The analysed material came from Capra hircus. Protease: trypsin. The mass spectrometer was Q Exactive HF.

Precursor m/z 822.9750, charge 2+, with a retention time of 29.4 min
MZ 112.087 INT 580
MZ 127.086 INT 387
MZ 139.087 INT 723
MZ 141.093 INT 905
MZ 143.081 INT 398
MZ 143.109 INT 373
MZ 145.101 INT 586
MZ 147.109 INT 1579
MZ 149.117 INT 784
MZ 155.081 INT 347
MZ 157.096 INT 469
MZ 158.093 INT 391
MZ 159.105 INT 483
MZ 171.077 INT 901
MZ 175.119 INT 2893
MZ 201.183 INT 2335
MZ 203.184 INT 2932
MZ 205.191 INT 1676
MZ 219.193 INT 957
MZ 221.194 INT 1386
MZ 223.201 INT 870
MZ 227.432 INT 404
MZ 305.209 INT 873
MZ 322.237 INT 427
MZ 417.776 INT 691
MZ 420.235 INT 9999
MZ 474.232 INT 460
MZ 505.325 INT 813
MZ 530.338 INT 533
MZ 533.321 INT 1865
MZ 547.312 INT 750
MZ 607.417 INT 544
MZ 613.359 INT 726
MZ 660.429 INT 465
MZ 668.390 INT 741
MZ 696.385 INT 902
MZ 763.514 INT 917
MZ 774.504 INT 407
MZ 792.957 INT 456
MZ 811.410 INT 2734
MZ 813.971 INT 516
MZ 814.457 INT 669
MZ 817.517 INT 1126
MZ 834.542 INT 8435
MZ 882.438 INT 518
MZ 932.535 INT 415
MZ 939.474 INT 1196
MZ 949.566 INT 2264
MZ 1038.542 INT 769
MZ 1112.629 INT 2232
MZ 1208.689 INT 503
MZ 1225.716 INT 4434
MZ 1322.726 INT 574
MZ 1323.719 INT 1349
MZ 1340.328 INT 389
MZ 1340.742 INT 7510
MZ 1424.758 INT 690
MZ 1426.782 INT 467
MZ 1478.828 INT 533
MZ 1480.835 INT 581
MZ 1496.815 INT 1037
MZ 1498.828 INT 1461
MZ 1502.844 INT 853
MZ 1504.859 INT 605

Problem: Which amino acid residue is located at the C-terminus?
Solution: R = arginine.

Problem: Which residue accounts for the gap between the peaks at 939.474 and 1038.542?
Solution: Here the gap is 99.068, a match for valine (V) with its residue mass of 99.068.

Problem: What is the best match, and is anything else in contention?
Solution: (itraq8)-DLYDAGVK(itraq8)R, 0.99

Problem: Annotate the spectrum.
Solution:
| m/z | ion |
|---|---|
| 112.087 | imm. R-NH3 |
| 157.096 | internal GV |
| 158.093 | y1-NH3 |
| 175.119 | y1 |
| 305.209 | intact tag |
| 417.776 | y5++ |
| 420.235 | b1 |
| 505.325 | a2 |
| 533.321 | b2 |
| 607.417 | y2 |
| 613.359 | y8++ |
| 660.429 | internal AGVK(itraq8) |
| 668.390 | a3 |
| 696.385 | b3 |
| 763.514 | y4 |
| 811.410 | b4 |
| 813.971 | precursor-H2O++ |
| 814.457 | precursor-NH3++ |
| 817.517 | y5-NH3 |
| 834.542 | y5 |
| 882.438 | b5 |
| 932.535 | y6-NH3 |
| 939.474 | b6 |
| 949.566 | y6 |
| 1038.542 | b7 |
| 1112.629 | y7 |
| 1208.689 | y8-NH3 |
| 1225.716 | y8 |

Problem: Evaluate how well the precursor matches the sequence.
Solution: The computed m/z is 822.9801; the error is therefore -6.2 ppm.

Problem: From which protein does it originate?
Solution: Annexin (A0A8C2QWW7), residues 197 to 205 (shared; other genes: 1).

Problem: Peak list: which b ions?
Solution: b1, b2, b3, b4, b5, b6 and b7.